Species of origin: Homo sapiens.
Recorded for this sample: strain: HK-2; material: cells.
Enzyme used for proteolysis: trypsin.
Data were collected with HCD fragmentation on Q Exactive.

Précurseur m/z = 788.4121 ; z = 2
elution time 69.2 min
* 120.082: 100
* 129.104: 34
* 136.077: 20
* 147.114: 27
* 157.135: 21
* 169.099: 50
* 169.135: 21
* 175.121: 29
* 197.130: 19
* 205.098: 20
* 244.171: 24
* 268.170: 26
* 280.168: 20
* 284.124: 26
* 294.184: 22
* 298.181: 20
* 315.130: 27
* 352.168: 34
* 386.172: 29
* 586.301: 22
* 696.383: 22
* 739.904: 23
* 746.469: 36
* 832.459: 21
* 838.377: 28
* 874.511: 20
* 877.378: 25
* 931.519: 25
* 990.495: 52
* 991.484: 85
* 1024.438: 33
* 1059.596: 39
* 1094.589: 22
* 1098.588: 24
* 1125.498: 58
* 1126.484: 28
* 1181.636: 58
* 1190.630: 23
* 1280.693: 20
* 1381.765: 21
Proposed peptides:
- DAQAMGQQPITFLR | high, 90%
Mods: none | Elemental formula: C68H110N20O21S | Theoretical neutral mass: 1574.7875 Da | Mass error: +14.0 ppm | Bonds covered: 6 of 13 | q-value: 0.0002 | Source protein: Alanine aminotransferase 2 (GPT2, Q8TD30) | Residues: 97-110 | Protein's organism: Homo sapiens | Termini: one end was not made by the enzyme
Peak identities:
y1: 175.12
y6: 746.47
y7: 874.51
y9: 1059.60
y10: 1190.63
b3: 315.13
b4: 386.17
imm. F: 120.08